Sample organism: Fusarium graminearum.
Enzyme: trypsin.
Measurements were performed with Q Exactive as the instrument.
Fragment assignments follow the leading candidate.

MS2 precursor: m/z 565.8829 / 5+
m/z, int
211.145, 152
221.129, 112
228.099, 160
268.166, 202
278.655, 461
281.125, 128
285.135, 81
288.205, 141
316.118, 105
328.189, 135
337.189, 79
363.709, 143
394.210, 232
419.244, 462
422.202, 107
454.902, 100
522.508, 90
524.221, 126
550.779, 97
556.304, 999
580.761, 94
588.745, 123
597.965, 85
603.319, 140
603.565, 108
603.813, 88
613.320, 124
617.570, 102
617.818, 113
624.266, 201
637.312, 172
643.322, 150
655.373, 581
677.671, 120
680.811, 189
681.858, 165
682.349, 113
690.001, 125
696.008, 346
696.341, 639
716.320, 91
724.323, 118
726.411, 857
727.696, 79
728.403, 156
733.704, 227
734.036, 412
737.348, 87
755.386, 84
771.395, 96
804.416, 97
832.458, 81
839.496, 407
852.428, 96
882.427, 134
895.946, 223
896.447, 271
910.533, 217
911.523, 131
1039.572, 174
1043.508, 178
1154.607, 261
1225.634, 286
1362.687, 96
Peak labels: 211.145 internal PL, 228.099 b3-H2O+, 268.166 internal GPL, 278.655 y4++, 285.135 internal HF, 288.205 y2+, 328.189 y5++, 363.709 y6++, 419.244 y3+, 454.902 y12+++, 556.304 y4+, 613.320 y11++, 643.322 y17+++, 655.373 y5+, 681.858 y12++, 696.008 y19+++, 696.341 y19+++ M+1, 726.411 y6+, 733.704 y20+++, 734.036 y20+++ M+1, 755.386 y13++, 771.395 y21+++, 839.496 y7+, 852.428 y15++, 895.946 y16++, 896.447 y16++ M+1, 910.533 y8+, 1039.572 y9+, 1043.508 y19++, 1154.607 y10+, 1225.634 y11+, 1362.687 y12+
Ranked matches:
1. TSGNGPLIGTHSGHFHADEALAVHMLR (confidence 99%)
Modifications: none; Calculated monoisotopic mass: 2824.3827 Da; Error: -1.6 ppm; Explained intensity: 70%; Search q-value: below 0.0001; Protein match: Uncharacterized protein (FUG_LOCUS179025, A0A2H3GVB2); Location: 11-37; Species: Gibberella zeae; Neutral mass: 2824.378 Da; Order taken from the database: T1-P6, G9-T10, G13-H14, L26-R27